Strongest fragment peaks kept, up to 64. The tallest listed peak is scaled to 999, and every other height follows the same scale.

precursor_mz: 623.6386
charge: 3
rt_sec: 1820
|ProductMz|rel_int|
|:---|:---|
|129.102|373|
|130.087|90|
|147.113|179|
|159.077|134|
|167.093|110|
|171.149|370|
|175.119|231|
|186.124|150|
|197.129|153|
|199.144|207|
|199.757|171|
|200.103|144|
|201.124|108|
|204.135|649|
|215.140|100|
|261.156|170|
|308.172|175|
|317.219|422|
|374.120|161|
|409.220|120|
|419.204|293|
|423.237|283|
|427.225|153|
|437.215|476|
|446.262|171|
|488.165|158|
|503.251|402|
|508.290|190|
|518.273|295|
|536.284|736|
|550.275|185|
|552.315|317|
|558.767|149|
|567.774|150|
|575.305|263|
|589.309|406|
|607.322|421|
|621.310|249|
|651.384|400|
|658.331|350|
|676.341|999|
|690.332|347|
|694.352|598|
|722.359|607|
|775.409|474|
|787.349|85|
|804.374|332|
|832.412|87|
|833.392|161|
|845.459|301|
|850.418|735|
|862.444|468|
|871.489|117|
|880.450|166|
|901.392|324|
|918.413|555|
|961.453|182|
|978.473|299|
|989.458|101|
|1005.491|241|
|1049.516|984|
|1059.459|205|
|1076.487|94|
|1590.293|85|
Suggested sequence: EVAHVASVSANNDEEIGK (firm)
Molecular formula: C77H125N23O31 | Precursor mass error: +1.5 ppm | Intensity explained: 58% | Bond coverage: 14 of 17 | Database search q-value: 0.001 | Protein match: Chaperonin GroEL (groL, A0A0B7GQ81) | Peptide ends: one end was not made by the enzyme
Explained peaks:
  129.102 y1-H2O
  130.087 y1-NH3
  147.113 y1
  159.077 int. AS
  186.124 y2-H2O
  201.124 a2
  204.135 y2
  308.172 int. VAH
  317.219 y3
  374.120 int. DEE
  409.220 a4
  419.204 b4-H2O
  437.215 b4
  446.262 y4
  488.165 int. NDEE
  508.290 a5
  518.273 b5-H2O
  536.284 b5
  575.305 y5
  589.309 b6-H2O
  607.322 b6
  676.341 b7-H2O
  690.332 y6
  694.352 b7
  775.409 b8-H2O
  787.349 y7-NH3
  804.374 y7
  833.392 b16 2+
  862.444 b9-H2O
  880.450 b9
  901.392 y8-NH3
  918.413 y8
  989.458 y9
  1059.459 y10-NH3
  1076.487 y10

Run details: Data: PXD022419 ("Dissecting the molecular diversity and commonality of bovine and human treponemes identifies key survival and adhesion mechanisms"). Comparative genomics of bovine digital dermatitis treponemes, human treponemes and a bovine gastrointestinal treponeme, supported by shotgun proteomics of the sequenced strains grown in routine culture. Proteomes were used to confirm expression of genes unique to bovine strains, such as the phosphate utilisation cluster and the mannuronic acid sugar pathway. Sample details: organism: Treponema phagedenis; material: cell pellet. Proteins were digested with trypsin. Data acquired on Q Exactive.